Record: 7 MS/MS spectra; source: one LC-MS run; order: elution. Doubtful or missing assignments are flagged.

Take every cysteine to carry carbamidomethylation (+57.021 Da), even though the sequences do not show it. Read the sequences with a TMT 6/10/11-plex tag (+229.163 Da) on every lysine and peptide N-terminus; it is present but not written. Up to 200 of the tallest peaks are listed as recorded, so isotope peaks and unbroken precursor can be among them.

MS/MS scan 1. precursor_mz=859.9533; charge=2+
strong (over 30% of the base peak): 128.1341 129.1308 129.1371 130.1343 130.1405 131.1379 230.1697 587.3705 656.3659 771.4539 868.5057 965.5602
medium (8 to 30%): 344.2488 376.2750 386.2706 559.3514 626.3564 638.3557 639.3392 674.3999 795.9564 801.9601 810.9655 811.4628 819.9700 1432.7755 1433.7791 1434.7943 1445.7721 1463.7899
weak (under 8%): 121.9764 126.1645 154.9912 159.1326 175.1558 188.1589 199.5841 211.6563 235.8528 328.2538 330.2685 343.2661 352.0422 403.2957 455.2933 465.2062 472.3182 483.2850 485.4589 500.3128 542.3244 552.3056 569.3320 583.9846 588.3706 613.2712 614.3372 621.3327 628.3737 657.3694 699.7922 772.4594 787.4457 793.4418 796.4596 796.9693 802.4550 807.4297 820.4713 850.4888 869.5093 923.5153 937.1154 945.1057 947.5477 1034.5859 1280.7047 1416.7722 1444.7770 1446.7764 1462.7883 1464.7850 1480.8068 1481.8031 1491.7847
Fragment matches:
- y1, 376.2750
- y3, 587.3705
- y4, 674.3999
- y5, 771.4539
- y6, 868.5057
- y7, 965.5602
- y7 2+, 483.2850
- b1, 386.2706
- b2, 500.3128
- y6-H2O, 850.4888
- y7-H2O, 947.5477
- y8-H3PO4, 1034.5859
- b3-H2O, 569.3320
- b4-H3PO4, 656.3659
- a2, 472.3182
- a3, 559.3514
- precursor-H3PO4 2+, 810.9655
- tag ion, 230.1697
- tag reporter, 128.1341
- tag reporter, 129.1308
- tag reporter, 129.1371
- tag reporter, 130.1343
- tag reporter, 130.1405
- tag reporter, 131.1379
- y3 13C, 588.3706
- b4-H3PO4 13C, 657.3694
- y5 13C, 772.4594
- precursor-H3PO4 2+ 13C, 811.4628
- y6 13C, 869.5093
Sequences that fit:
1. RNSS[Phospho]PPPSPNK | 95%
Calculated monoisotopic mass: 1717.8918 Da | Bonds covered: 8 of 10 | Protein match: Plasma membrane calcium-transporting ATPase 1 (ATP2B1, P20020) | Order not shown by the fragments: S3-S4, P9-N10

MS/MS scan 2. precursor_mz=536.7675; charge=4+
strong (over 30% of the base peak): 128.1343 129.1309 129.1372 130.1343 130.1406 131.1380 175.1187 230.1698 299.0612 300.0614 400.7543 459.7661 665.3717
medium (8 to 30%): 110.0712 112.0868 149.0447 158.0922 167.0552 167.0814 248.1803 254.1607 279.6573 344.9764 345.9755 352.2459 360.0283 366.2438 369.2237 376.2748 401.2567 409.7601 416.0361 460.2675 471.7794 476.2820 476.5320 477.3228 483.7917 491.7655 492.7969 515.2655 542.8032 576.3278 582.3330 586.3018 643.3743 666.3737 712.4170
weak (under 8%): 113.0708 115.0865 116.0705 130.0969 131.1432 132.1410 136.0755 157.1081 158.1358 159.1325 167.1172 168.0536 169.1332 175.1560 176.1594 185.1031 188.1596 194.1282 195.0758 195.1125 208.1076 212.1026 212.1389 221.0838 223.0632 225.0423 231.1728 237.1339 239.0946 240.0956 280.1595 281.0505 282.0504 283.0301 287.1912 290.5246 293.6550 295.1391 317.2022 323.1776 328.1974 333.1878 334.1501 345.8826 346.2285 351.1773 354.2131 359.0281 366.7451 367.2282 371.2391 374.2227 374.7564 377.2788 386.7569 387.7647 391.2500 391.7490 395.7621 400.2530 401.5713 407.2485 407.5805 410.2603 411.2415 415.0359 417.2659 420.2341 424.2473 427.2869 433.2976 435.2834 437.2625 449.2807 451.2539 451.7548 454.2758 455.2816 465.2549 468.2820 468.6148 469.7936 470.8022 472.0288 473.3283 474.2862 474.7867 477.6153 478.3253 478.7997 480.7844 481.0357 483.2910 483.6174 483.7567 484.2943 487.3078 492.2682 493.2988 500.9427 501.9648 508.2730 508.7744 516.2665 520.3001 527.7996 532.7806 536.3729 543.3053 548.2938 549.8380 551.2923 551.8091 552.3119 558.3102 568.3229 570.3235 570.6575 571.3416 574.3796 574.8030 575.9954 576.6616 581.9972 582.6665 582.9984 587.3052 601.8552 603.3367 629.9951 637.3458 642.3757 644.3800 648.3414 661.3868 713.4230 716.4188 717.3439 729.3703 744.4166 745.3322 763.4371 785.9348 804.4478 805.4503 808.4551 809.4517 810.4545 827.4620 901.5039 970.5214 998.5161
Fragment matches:
- y1, 175.1187
- y3, 371.2391
- y6, 729.3703
- y8 2+, 491.7655
- b1, 287.1912
- b2, 374.2227
- b3 2+, 366.2438
- y1-H2O, 157.1081
- y1-NH3, 158.0922
- y3-NH3, 354.2131
- y4-CH4SO, 454.2758
- y5-CH4SO, 568.3229
- y6-CH4SO, 665.3717
- y8-CH4SO 2+, 459.7661
- y10-H3PO4 2+, 574.8030
- b4-H3PO4 2+, 400.7543
- b5-H3PO4 2+, 449.2807
- b6-H3PO4 2+, 532.7806
- a2, 346.2285
- R-NH3 immonium, 112.0868
- tag ion, 230.1698
- tag reporter, 128.1343
- tag reporter, 129.1309
- tag reporter, 129.1372
- tag reporter, 130.1343
- tag reporter, 130.1406
- tag reporter, 131.1380
- tag reporter, 131.1432
- tag reporter 13C, 132.1410
- tag ion 13C, 231.1728
- b3 2+ 13C, 366.7451
- b4-H3PO4 2+ 13C, 401.2567
- y4-CH4SO 13C, 455.2816
- y8-CH4SO 2+ 13C, 460.2675
- y8 2+ 13C, 492.2682
- y6-CH4SO 13C, 666.3737
Sequences that fit:
1. GSKS[Phospho]PS[Phospho]PRPNM[Oxidation]PVR | 90%
Calculated monoisotopic mass: 2143.0416 Da | Bonds covered: 7 of 13 | Protein match: 3'-5' RNA helicase YTHDC2 (YTHDC2, Q9H6S0) | Order not shown by the fragments: S4-S6, P7-R8, P9-M11, P12-V13

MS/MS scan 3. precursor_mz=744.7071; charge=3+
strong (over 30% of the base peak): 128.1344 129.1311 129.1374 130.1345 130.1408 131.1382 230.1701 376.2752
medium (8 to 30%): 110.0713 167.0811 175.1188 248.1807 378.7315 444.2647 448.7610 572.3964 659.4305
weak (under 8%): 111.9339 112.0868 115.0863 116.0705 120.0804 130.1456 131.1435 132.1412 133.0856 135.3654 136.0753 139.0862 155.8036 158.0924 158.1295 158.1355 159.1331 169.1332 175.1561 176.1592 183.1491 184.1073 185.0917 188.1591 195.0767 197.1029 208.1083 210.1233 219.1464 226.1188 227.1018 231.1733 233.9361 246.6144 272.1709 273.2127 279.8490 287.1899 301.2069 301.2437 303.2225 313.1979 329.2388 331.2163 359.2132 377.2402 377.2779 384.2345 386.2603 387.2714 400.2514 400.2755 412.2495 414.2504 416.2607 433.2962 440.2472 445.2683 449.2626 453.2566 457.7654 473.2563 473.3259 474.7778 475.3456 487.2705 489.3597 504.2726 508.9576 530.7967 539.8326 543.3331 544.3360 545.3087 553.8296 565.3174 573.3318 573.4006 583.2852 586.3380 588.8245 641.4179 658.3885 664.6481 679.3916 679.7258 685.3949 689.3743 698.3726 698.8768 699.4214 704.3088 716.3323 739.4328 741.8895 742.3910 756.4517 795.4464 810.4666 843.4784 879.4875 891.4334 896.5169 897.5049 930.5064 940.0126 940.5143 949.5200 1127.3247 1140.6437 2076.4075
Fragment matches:
- y1, 376.2752
- y2, 475.3456
- y3, 572.3964
- b1, 329.2388
- b2, 444.2647
- b3, 543.3331
- b5, 756.4517
- b5 2+, 378.7315
- b6 2+, 414.2504
- y4-H3PO4, 641.4179
- y6-H3PO4, 843.4784
- y7-H3PO4, 930.5064
- y9-H3PO4, 1140.6437
- b5-NH3, 739.4328
- b6-NH3, 810.4666
- b7-H3PO4, 896.5169
- b7-H3PO4 2+, 448.7610
- b9-H3PO4 2+, 553.8296
- b12-H3PO4 2+, 698.3726
- a1, 301.2437
- internal-VGR, 313.1979
- internal-VGRA, 384.2345
- R-NH3 immonium, 112.0868
- tag ion, 230.1701
- tag reporter, 128.1344
- tag reporter, 129.1311
- tag reporter, 129.1374
- tag reporter, 130.1345
- tag reporter, 130.1408
- tag reporter, 130.1456
- tag reporter, 131.1382
- tag reporter, 131.1435
- tag reporter 13C, 132.1412
- tag ion 13C, 231.1733
- y1 13C, 377.2779
- b2 13C, 445.2683
- b7-H3PO4 2+ 13C, 449.2626
- b3 13C, 544.3360
- y3 13C, 573.4006
- b12-H3PO4 2+ 13C, 698.8768
Sequences that fit:
1. VDVGRAS[Phospho]PLSSDS[Phospho]PVK | 65%
2. VDVGRAS[Phospho]PLSS[Phospho]DSPVK | 20%
3. VDVGRAS[Phospho]PLS[Phospho]SDSPVK | 10%
Localization is not certain.
Protein match: C2 domain-containing protein 2 (C2CD2, Q9Y426)

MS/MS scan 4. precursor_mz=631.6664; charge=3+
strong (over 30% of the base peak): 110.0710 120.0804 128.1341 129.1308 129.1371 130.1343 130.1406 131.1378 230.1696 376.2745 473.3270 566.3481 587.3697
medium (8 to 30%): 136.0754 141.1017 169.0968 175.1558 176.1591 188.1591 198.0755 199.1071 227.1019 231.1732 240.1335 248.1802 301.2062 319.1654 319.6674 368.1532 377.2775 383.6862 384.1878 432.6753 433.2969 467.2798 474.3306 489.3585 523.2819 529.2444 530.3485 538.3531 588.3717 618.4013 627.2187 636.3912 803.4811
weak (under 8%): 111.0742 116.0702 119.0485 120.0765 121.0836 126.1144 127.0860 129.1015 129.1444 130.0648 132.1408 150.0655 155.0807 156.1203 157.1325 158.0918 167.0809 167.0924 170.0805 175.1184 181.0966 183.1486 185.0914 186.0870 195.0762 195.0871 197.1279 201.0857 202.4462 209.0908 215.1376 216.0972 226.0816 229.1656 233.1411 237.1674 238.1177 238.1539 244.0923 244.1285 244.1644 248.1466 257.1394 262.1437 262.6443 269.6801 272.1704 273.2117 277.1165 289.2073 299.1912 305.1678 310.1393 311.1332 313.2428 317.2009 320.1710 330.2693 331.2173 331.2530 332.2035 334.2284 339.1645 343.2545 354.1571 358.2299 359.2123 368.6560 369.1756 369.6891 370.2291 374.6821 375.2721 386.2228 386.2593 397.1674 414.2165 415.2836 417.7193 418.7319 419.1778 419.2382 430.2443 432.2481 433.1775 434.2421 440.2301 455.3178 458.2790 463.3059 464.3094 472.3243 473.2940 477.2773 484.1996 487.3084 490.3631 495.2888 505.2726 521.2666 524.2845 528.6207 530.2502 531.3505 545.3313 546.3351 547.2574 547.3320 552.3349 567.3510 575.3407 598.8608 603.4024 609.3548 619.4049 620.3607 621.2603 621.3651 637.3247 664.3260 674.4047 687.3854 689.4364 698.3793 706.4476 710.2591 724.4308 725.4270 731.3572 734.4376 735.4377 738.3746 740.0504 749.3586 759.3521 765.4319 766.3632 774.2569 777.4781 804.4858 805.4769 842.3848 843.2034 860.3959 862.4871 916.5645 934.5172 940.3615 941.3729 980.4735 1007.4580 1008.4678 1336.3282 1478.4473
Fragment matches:
- y1, 376.2745
- y2, 489.3585
- y3, 618.4013
- y4, 689.4364
- y5, 803.4811
- y6, 916.5645
- b1, 317.2009
- b2, 484.1996
- b3, 621.2603
- b3 2+, 311.1332
- b4 2+, 368.1532
- b5 2+, 432.6753
- b2-H3PO4, 386.2228
- b3-H3PO4, 523.2819
- b3-H3PO4 2+, 262.1437
- b4-H3PO4, 637.3247
- b4-H3PO4 2+, 319.1654
- b5-H3PO4, 766.3632
- b5-H3PO4 2+, 383.6862
- b6-H3PO4 2+, 440.2301
- a1, 289.2073
- H immonium, 110.0710
- tag ion, 230.1696
- tag reporter, 128.1341
- tag reporter, 129.1308
- tag reporter, 129.1371
- tag reporter, 129.1444
- tag reporter, 130.1343
- tag reporter, 130.1406
- tag reporter, 131.1378
- H immonium 13C, 111.0742
- tag reporter 13C, 132.1408
- tag ion 13C, 231.1732
- b3-H3PO4 2+ 13C, 262.6443
- b4-H3PO4 2+ 13C, 319.6674
- b4-H3PO4 2+ 13C2, 320.1710
- b4 2+ 13C, 368.6560
- y1 13C, 377.2775
- b5-H3PO4 2+ 13C, 384.1878
- b5 2+ 13C, 433.1775
- y2 13C, 490.3631
- b3-H3PO4 13C, 524.2845
- y3 13C, 619.4049
- y5 13C, 804.4858
Sequences that fit:
1. SS[Phospho]HNELLNAEIK | 70%
2. S[Phospho]SHNELLNAEIK | 25%
Localization is not certain.
Protein match: Amyloid beta precursor protein binding family B member 2 (APBB2, Q92870)

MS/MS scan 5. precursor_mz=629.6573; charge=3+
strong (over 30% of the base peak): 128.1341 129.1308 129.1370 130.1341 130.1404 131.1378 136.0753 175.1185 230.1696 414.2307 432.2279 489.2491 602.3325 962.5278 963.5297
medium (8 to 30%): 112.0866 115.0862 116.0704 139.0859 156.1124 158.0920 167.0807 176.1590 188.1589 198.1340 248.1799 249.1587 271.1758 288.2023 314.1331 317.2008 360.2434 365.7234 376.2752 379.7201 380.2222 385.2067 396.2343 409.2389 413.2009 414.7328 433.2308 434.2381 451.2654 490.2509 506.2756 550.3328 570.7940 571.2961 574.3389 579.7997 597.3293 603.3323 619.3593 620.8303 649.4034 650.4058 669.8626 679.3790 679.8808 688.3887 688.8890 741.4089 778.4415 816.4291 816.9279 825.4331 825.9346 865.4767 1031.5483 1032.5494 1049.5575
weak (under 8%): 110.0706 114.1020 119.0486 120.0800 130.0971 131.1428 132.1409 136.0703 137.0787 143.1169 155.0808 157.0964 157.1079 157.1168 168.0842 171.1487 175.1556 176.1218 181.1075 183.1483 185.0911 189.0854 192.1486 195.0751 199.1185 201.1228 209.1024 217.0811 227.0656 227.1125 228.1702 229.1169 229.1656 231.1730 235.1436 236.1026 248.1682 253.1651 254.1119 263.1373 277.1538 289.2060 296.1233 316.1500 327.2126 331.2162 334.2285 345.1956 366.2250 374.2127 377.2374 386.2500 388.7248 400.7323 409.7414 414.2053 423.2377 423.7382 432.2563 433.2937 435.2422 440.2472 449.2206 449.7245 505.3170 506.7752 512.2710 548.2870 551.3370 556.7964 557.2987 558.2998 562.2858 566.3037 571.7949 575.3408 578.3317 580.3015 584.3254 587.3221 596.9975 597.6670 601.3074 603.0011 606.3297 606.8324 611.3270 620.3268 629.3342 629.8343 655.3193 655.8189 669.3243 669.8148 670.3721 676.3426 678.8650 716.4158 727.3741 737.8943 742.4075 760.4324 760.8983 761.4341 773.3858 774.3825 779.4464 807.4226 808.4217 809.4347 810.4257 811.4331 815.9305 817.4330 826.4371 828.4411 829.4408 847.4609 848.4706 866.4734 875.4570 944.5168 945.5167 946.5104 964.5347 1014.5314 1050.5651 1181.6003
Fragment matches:
- y1, 175.1185
- y2, 288.2023
- y3, 451.2654
- y4, 550.3328
- y5, 649.4034
- y6, 778.4415
- y7, 865.4767
- y8, 962.5278
- b1, 317.2008
- b2, 432.2279
- b3, 489.2491
- b4, 602.3325
- b5 2+, 379.7201
- y1-H2O, 157.1079
- y1-NH3, 158.0920
- y2-NH3, 271.1758
- y3-NH3, 434.2381
- y6-H2O, 760.4324
- y7-H2O, 847.4609
- y8-H2O, 944.5168
- y9-H3PO4, 1031.5483
- y12-H3PO4 2+, 679.3790
- b4-H2O, 584.3254
- b5-NH3, 741.4089
- b6-H3PO4 2+, 414.2307
- b8-H3PO4 2+, 506.2756
- b9-H3PO4 2+, 570.7940
- b10-H3PO4 2+, 620.3268
- b11-H3PO4 2+, 669.8626
- a4, 574.3389
- precursor-H3PO4 3+, 596.9975
- internal-PS-CO, 157.0964
- internal-PS-H2O, 167.0807
- internal-PS, 185.0911
- internal-SE-CO, 189.0854
- internal-EV-CO, 201.1228
- internal-SE, 217.0811
- internal-EV, 229.1169
- internal-VY-CO, 235.1436
- internal-YL-CO, 249.1587
- internal-VY, 263.1373
- internal-YL, 277.1538
- internal-PSE-H2O, 296.1233
- internal-PSE, 314.1331
- internal-SEV, 316.1500
- internal-GLR, 327.2126
- internal-PSEV, 413.2009
- internal-PSEVV, 512.2710
- R-NH3 immonium, 112.0866
- Y immonium, 136.0753
- tag ion, 230.1696
- tag reporter, 128.1341
- tag reporter, 129.1308
- tag reporter, 129.1370
- tag reporter, 130.1341
- tag reporter, 130.1404
- tag reporter, 131.1378
- tag reporter, 131.1428
- tag reporter 13C, 132.1409
- Y immonium 13C, 137.0787
- internal-PS-H2O 13C, 168.0842
- y1 13C, 176.1218
- tag ion 13C, 231.1730
- b5 2+ 13C, 380.2222
- internal-PSEV 13C, 414.2053
- b6-H3PO4 2+ 13C, 414.7328
- b2 13C, 433.2308
- y3-NH3 13C, 435.2422
- b3 13C, 490.2509
- b8-H3PO4 2+ 13C, 506.7752
- y4 13C, 551.3370
- b9-H3PO4 2+ 13C, 571.2961
- b9-H3PO4 2+ 13C2, 571.7949
- a4 13C, 575.3408
- b4 13C, 603.3323
- y5 13C, 650.4058
- y12-H3PO4 2+ 13C, 679.8808
- b5-NH3 13C, 742.4075
- y6-H2O 13C, 761.4341
- y6 13C, 779.4464
- y7 13C, 866.4734
- y8-H2O 13C, 945.5167
- y8 13C, 963.5297
- y8 13C2, 964.5347
- y9-H3PO4 13C, 1032.5494
Sequences that fit:
1. SDGLRS[Phospho]PSEVVYLR | 99%
Calculated monoisotopic mass: 1885.9502 Da | Bonds covered: 13 of 13 | Protein match: Metal transporter CNNM1 (CNNM1, Q9NRU3) | Order not shown by the fragments: none

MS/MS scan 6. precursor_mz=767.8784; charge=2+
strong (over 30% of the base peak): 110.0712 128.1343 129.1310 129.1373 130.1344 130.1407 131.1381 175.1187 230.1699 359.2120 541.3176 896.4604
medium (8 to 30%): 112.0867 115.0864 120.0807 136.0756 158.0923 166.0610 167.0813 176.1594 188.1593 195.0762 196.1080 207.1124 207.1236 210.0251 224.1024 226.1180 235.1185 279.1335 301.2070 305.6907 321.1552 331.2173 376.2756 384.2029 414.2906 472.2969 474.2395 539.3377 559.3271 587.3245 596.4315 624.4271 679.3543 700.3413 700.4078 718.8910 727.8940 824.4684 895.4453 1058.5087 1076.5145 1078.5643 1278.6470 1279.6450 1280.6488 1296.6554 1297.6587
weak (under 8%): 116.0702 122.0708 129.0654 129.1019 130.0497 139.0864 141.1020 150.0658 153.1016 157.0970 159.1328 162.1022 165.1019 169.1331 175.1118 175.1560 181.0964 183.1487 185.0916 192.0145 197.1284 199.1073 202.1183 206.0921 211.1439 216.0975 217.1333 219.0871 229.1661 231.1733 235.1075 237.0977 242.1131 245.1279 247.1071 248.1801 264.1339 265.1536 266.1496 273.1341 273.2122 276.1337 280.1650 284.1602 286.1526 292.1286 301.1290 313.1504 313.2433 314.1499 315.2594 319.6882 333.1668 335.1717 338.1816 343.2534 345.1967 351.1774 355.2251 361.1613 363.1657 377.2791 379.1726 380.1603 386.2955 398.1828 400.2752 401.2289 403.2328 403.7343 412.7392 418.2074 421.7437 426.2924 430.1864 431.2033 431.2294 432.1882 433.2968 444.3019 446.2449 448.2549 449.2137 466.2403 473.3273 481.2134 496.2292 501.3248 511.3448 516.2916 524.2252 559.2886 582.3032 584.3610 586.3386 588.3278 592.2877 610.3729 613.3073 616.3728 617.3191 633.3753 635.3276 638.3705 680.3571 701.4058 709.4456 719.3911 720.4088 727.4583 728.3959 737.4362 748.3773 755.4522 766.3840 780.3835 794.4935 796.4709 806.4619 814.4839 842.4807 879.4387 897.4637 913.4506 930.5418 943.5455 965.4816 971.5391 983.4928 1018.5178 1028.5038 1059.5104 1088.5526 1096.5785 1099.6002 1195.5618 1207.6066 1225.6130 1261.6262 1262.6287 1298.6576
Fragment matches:
- y1, 175.1187
- y2, 338.1816
- y3, 466.2403
- y4, 613.3073
- y5, 700.3413
- y7, 896.4604
- b1, 359.2120
- b2, 472.2969
- y1-NH3, 158.0923
- y2-NH3, 321.1552
- y3-NH3, 449.2137
- y7-NH3, 879.4387
- y8-H3PO4, 965.4816
- y9-H3PO4, 1078.5643
- b3-H3PO4, 541.3176
- b4-H3PO4, 638.3705
- b5-H3PO4, 737.4362
- b6-H3PO4, 824.4684
- b7-H3PO4, 971.5391
- b8-H3PO4, 1099.6002
- a1, 331.2173
- a2, 444.3019
- precursor-H3PO4 2+, 718.8910
- internal-PVS-H2O, 266.1496
- internal-PVS, 284.1602
- internal-SFQ, 363.1657
- internal-PVSF, 431.2294
- internal-PVSFQ, 559.2886
- R-NH3 immonium, 112.0867
- F immonium, 120.0807
- Y immonium, 136.0756
- tag ion, 230.1699
- tag reporter, 128.1343
- tag reporter, 129.1310
- tag reporter, 129.1373
- tag reporter, 130.1344
- tag reporter, 130.1407
- tag reporter, 131.1381
- tag ion 13C, 231.1733
- precursor-H3PO4 2+ 13C, 719.3911
- y7 13C, 897.4637
Sequences that fit:
1. ELS[Phospho]PVSFQYR | 98%
Calculated monoisotopic mass: 1533.7432 Da | Bonds covered: 8 of 9 | Protein match: RWD domain-containing protein 4 (RWDD4, Q6NW29) | Order not shown by the fragments: P4-V5

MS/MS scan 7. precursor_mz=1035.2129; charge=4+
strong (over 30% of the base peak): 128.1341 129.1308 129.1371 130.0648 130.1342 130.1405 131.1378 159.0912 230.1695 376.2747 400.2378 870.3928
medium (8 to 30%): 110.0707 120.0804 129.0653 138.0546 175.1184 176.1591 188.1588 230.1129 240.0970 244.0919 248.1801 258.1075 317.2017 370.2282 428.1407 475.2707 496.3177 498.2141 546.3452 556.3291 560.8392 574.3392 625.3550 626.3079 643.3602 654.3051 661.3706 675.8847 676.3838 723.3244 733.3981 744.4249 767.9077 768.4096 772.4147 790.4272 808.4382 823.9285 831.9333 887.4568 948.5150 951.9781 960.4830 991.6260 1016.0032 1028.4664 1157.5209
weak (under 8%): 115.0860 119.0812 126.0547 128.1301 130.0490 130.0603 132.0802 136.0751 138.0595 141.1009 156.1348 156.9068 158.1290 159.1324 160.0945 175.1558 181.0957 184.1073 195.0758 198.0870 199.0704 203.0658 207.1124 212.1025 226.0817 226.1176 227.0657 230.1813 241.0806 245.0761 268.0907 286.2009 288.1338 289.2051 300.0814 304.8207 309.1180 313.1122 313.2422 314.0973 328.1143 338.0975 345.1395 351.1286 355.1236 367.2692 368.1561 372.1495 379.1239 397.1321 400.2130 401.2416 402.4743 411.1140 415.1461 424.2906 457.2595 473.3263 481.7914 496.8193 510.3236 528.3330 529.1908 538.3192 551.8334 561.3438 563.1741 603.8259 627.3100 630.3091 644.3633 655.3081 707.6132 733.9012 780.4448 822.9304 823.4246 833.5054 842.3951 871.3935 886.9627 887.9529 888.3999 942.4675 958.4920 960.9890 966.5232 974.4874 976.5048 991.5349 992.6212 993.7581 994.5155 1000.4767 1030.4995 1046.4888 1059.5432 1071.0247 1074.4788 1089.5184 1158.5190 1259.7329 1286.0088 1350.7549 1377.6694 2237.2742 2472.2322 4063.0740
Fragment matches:
- y1, 376.2747
- y2 2+, 367.2692
- y3 2+, 424.2906
- y5, 991.6260
- y5 2+, 496.3177
- y6 2+, 560.8392
- y7 2+, 625.3550
- y8, 1350.7549
- y8 2+, 675.8847
- y9 2+, 733.3981
- y12 3+, 630.3091
- b1, 317.2017
- b2, 498.2141
- b4, 654.3051
- b6, 888.3999
- b7, 1074.4788
- y6-H2O 2+, 551.8334
- y10-H3PO4 2+, 767.9077
- y11-H3PO4 2+, 831.9333
- y13-H3PO4 2+, 960.4830
- y13-H2O 2+, 1000.4767
- b2-H3PO4, 400.2378
- b3-H3PO4, 457.2595
- b4-H3PO4, 556.3291
- b5-H3PO4, 643.3602
- b5-H2O, 723.3244
- b6-H3PO4, 790.4272
- b6-H2O, 870.3928
- b7-H3PO4, 976.5048
- b8-H2O, 1157.5209
- a1, 289.2051
- a4, 626.3079
- a7, 1046.4888
- internal-DS, 203.0658
- internal-TQ-H2O, 212.1025
- internal-DE-H2O, 227.0657
- internal-TQ, 230.1129
- internal-EQ-H2O, 240.0970
- internal-QD, 244.0919
- internal-DE, 245.0761
- internal-EQ, 258.1075
- internal-WT, 288.1338
- internal-TQD, 345.1395
- internal-NEQ, 372.1495
- F immonium, 120.0804
- W immonium, 159.0912
- tag ion, 230.1695
- tag reporter, 128.1301
- tag reporter, 128.1341
- tag reporter, 129.1308
- tag reporter, 129.1371
- tag reporter, 130.1342
- tag reporter, 130.1405
- tag reporter, 131.1378
- W immonium 13C, 160.0945
- b2-H3PO4 13C, 401.2416
- y5 2+ 13C, 496.8193
- y6 2+ 13C, 561.3438
- a4 13C, 627.3100
- b5-H3PO4 13C, 644.3633
- b4 13C, 655.3081
- y8 2+ 13C, 676.3838
- y9 2+ 13C, 733.9012
- y10-H3PO4 2+ 13C, 768.4096
- b6-H2O 13C, 871.3935
- y13-H3PO4 2+ 13C, 960.9890
- y5 13C, 992.6212
- b8-H2O 13C, 1158.5190
Sequences that fit:
1. ST[Phospho]GVSFWTQDSDENEQEQQS[Phospho]DTEEGSNKK | 80%

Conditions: The sample comes from Homo sapiens. Sample details: strain: KKU-100; material: biliary tract cancer cells; extract: IMAC phosphopeptide enrichment. Proteolysis: trypsin. Acquisition was done on Q Exactive.